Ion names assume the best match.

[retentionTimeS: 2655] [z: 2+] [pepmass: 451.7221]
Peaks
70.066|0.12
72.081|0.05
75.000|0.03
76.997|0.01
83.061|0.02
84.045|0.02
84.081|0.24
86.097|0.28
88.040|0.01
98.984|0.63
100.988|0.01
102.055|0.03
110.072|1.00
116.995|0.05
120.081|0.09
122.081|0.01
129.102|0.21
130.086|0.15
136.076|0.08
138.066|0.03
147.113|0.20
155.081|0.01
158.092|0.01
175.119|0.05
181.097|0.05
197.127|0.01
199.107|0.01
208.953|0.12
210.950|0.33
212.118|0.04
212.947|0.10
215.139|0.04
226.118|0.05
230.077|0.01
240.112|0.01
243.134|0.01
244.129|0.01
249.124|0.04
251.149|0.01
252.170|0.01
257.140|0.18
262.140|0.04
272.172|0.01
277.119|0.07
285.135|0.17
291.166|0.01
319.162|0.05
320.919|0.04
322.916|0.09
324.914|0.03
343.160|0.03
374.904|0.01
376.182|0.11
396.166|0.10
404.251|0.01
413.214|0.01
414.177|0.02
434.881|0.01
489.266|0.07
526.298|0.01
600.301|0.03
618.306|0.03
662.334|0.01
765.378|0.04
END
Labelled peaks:
  110.072 immonium H
  86.097 immonium L/I
  84.081 immonium K-17
  129.102 y1-18
  147.113 y1
  257.140 a2
  285.135 b2
  130.086 y1-17
  376.182 y4
  396.166 b3-18
  120.081 immonium F
  489.266 y5
  277.119 internal-FE
  319.162 y3
  215.139 internal-EL-28
  262.140 y2
  765.378 y7
  249.124 internal-FE-28
  102.055 immonium E
  343.160 internal-LGGD
  618.306 y6
  600.301 y6-18
  414.177 b3
  84.045 immonium E-18
  243.134 internal-EL
  88.040 immonium D
  244.129 y2-18
  230.077 internal-GGD
Call: HFELGGDK [near certain]
Calculated mass: 901.4294 Da | Mass error: +0.3 ppm | Cleavages seen: 7 of 7 | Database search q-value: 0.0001 | Neutral mass: 901.430 Da

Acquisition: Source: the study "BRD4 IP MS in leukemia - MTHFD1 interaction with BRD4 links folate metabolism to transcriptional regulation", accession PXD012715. Taxonomy: Homo sapiens. Sample conditions: material: nuclear extract of leukemia cells; treatment: anti-BRD4 pull-down; extract: BRD4 immunopurification, on-bead digest. Proteolysis was carried out with trypsin. Run on Q Exactive, fragmented with HCD.